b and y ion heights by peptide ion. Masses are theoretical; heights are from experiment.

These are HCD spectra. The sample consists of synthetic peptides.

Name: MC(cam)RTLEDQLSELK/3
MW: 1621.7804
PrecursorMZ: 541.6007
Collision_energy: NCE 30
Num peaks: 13
147.113 811 y1
260.197 704 y2
453.694 475 b7++
476.271 995 y4
589.356 999 y5
662.311 400 b5
666.362 330 y11++
717.414 196 y6
746.377 932 y12++
791.354 460 b6
832.441 546 y7
906.381 390 b7
1034.439 137 b8

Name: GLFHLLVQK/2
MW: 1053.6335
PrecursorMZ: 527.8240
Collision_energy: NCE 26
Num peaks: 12
147.113 569 y1
171.113 317 b2
369.237 904 y6++
374.240 324 y3
442.771 999 y7++
455.240 279 b4
487.324 327 y4
600.408 744 y5
681.408 411 b6
737.467 797 y6
780.477 582 b7
884.535 348 y7

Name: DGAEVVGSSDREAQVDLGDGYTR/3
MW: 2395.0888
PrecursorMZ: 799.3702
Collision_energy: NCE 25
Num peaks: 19
173.056 87 b2
244.093 154 b3
373.135 387 b4
472.204 392 b5
496.251 88 y4
571.272 213 b6
668.300 247 y6
701.316 139 b14++
781.384 221 y7
808.363 63 b16++
841.392 114 y15++
884.908 186 y16++
896.411 274 y8
913.419 999 y17++
962.953 940 y18++
995.479 110 y9
1012.488 392 y19++
1077.009 73 y20++
1273.566 38 b13

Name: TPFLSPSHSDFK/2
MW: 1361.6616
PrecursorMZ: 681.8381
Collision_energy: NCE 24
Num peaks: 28
147.113 85 y1
199.108 258 b2
294.181 681 y2
346.176 519 b3
409.208 37 y3
434.222 6 b8++
452.712 92 y8++
459.260 415 b4
496.240 86 y4
509.254 36 y9++
535.251 66 b10++
546.292 394 b5
582.788 664 y10++
608.785 80 b11++
631.314 805 y11++
633.299 47 y5
643.345 7 b6
720.331 53 y6
730.377 17 b7
817.384 999 y7
867.436 37 b8
904.416 978 y8
954.468 21 b9
1017.500 362 y9
1069.495 385 b10
1164.568 309 y10
1216.563 71 b11
1261.621 11 y11

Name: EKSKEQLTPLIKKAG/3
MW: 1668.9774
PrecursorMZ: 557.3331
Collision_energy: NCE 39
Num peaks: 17
147.076 243 y2
173.092 177 b3++
258.145 168 b2
275.171 989 y3
315.221 72 y6++
345.177 248 b3
363.747 999 y7++
403.266 945 y4
414.271 72 y8++
516.350 659 y5
602.314 67 b5
629.434 282 y6
726.487 915 y7
730.373 118 b6
827.535 90 y8
843.457 57 b7
944.505 69 b8